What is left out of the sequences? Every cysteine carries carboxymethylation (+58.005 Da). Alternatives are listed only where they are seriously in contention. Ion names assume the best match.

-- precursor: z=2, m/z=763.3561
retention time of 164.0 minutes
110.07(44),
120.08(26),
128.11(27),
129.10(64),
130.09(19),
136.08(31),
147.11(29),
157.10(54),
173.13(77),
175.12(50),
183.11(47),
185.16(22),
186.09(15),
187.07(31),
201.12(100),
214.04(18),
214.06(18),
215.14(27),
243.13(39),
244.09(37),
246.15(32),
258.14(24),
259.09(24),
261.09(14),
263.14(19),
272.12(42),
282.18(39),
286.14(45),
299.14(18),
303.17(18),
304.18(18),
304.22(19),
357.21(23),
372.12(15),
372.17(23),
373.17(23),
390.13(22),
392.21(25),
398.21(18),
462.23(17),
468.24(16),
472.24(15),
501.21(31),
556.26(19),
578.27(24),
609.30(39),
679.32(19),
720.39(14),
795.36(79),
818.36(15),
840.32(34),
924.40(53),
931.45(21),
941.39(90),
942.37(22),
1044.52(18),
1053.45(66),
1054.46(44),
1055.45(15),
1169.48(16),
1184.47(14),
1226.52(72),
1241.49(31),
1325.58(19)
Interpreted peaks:
- 147.11: y1 +K
- 392.21: y4 +GTS
- 578.27: y6 +GE
- 679.32: y7 +T
- 840.32: y8 +C
- 941.39: y9 +T
- 1054.46: y10 +I
- 1169.48: y11 +D
- 1226.52: y12 +G
- 1325.58: y13 +V
- 201.12: b2 +VT
- 357.21: b4 +VG
- 472.24: b5 +D
- 129.10: y1-18
- 130.09: y1-17
- 183.11: b2-18
- 282.18: b3-18
- 173.13: a2
- 258.14: int TVG
- 272.12: int VGD
- 286.14: int GDI
- 373.17: int TVGD
Suggested sequence: VTVGDITCTGEGTSK [high]
PTMs: only the fixed ones
Molecular formula: C61H104N16O27S
Precursor mass error: -0.1 ppm
Intensity explained: 44%
Observed mass: 1524.698 Da

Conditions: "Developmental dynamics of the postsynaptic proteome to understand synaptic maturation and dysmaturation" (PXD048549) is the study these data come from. Organisms in this study: Callithrix jacchus and Mus musculus. Experimental condition: health: normal; time: adult; extract: postsynaptic density fraction. Protein digestion was performed with trypsin. Run on Q Exactive HF-X, fragmented with HCD.